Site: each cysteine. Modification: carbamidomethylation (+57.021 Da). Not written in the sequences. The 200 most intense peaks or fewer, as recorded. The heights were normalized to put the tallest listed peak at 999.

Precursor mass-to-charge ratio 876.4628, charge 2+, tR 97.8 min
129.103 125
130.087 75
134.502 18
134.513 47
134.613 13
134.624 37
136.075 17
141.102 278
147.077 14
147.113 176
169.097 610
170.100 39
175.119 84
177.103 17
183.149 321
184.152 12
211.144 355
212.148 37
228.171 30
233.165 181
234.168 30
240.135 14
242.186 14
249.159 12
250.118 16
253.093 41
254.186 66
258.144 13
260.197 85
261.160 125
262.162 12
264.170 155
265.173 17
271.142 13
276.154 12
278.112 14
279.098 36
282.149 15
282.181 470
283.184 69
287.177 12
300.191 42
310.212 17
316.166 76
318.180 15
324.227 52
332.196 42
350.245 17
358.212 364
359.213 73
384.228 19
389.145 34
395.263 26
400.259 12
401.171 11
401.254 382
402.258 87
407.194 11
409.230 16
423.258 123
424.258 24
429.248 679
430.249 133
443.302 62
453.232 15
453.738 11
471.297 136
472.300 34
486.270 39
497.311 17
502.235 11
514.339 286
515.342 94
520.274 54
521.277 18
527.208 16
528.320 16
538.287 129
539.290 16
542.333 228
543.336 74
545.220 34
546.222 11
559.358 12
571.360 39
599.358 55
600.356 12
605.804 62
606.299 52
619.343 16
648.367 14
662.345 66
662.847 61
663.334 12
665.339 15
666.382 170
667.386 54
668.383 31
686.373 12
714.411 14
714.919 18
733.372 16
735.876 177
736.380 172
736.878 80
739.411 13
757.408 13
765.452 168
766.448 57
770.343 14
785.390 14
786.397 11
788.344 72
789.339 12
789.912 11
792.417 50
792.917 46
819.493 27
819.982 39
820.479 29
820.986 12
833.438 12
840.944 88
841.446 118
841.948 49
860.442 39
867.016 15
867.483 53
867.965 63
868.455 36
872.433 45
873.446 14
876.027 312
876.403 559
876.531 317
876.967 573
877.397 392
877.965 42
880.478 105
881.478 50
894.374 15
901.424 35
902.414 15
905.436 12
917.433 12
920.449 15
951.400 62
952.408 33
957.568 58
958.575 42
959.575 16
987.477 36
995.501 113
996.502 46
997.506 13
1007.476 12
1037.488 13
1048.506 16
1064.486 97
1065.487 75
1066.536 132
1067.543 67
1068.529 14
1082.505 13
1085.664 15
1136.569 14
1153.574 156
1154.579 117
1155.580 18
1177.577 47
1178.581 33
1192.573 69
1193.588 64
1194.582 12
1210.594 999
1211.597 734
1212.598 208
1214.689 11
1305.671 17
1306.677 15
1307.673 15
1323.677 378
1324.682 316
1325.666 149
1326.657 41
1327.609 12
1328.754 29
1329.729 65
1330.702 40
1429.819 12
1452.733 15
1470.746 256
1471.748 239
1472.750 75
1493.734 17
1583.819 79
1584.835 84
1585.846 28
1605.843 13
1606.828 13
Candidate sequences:
1) APIFIGSADDVKDYLK | near certain
Modifications: none | Calculated mass: 1750.9142 Da | Explained intensity: 67% | Backbone bonds with an ion: 15 of 15 | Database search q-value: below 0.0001 | Source protein: Fructose-1,6-bisphosphatase isozyme 2 (NEMVEDRAFT_v1g172491, A7SNH7) | Taxon: Nematostella vectensis | Observed mass: 1750.911 Da
Peak labels: 129.103 -> y(1)-H2O+ | 130.087 -> y(1)-NH3+ | 136.075 -> immonium Y | 141.102 -> a(2)+ | 147.113 -> y(1)+ | 169.097 -> b(2)+ | 170.100 -> b(2)+ iso1 | 228.171 -> int(VK) | 233.165 -> int(IF-CO) | 234.168 -> int(IF-CO) iso1 | 240.135 -> int(IGS-H2O) | 242.186 -> y(2)-H2O+ | 254.186 -> a(3)+ | 258.144 -> int(IGS) | 260.197 -> y(2)+ | 261.160 -> int(IF) | 262.162 -> int(IF) iso1 | 264.170 -> b(3)-H2O+ | 265.173 -> b(3)-H2O+ iso1 | 279.098 -> int(DY) | 282.181 -> b(3)+ | 283.184 -> b(3)+ iso1 | 318.180 -> int(FIG) | 358.212 -> int(PIF) | 359.213 -> int(PIF) iso1 | 401.254 -> a(4)+ | 402.258 -> a(4)+ iso1 | 407.194 -> int(KDY) | 423.258 -> y(3)+ | 424.258 -> y(3)+ iso1 | 429.248 -> b(4)+ | 430.249 -> b(4)+ iso1 | 471.297 -> int(PIFI) | 472.300 -> int(PIFI) iso1 | 514.339 -> a(5)+ | 515.342 -> a(5)+ iso1 | 520.274 -> y(4)-H2O+ | 521.277 -> y(4)-H2O+ iso1 | 528.320 -> int(PIFIG) | 538.287 -> y(4)+ | 539.290 -> y(4)+ iso1 | 542.333 -> b(5)+ | 543.336 -> b(5)+ iso1 | 571.360 -> a(6)+ | 599.358 -> b(6)+ | 600.356 -> b(6)+ iso1 | 605.804 -> y(11)++ | 648.367 -> y(5)-H2O+ | 662.345 -> y(12)++ | 662.847 -> y(12)++ iso1 | 665.339 -> b(13)++ | 666.382 -> y(5)+ | 667.386 -> y(5)+ iso1 | 668.383 -> y(5)+ iso2 | 735.876 -> y(13)++ | 736.380 -> y(13)++ iso1 | 736.878 -> y(13)++ iso2 | 739.411 -> b(8)-H2O+ | 765.452 -> y(6)+ | 792.417 -> y(14)++ | 792.917 -> y(14)++ iso1 | 840.944 -> y(15)++ | 841.446 -> y(15)++ iso1 | 841.948 -> y(15)++ iso2 | 880.478 -> y(7)+ | 881.478 -> y(7)+ iso1 | 987.477 -> b(10)+ | 995.501 -> y(8)+ | 996.502 -> y(8)+ iso1 | 997.506 -> y(8)+ iso2 | 1066.536 -> y(9)+ | 1067.543 -> y(9)+ iso1 | 1068.529 -> b(11)-H2O+ | 1153.574 -> y(10)+ | 1154.579 -> y(10)+ iso1 | 1155.580 -> y(10)+ iso2 | 1192.573 -> y(11)-H2O+ | 1210.594 -> y(11)+ | 1211.597 -> y(11)+ iso1 | 1212.598 -> y(11)+ iso2 | 1305.671 -> y(12)-H2O+ | 1306.677 -> y(12)-H2O+ iso1 | 1307.673 -> y(12)-H2O+ iso2 | 1323.677 -> y(12)+ | 1324.682 -> y(12)+ iso1 | 1452.733 -> y(13)-H2O+ | 1470.746 -> y(13)+ | 1471.748 -> y(13)+ iso1 | 1472.750 -> y(13)+ iso2 | 1583.819 -> y(14)+ | 1584.835 -> y(14)+ iso1 | 1585.846 -> y(14)+ iso2
Another precursor seems to contribute: LPIVNEKGELVSLIAR, 2+, precursor 876.02. Ions: 175.119 -> y(1)+ | 211.144 -> b(2)+ | 324.227 -> b(3)+ | 559.358 -> y(5)+ | 957.568 -> y(9)+ | 1085.664 -> y(10)+ | 1328.754 -> y(12)+

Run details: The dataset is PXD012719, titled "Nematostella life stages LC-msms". organism=Nematostella vectensis. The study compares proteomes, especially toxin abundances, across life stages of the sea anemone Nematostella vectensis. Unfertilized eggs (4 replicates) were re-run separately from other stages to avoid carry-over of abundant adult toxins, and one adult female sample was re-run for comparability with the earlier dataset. Enzyme: trypsin. Instrument: Q Exactive, HCD.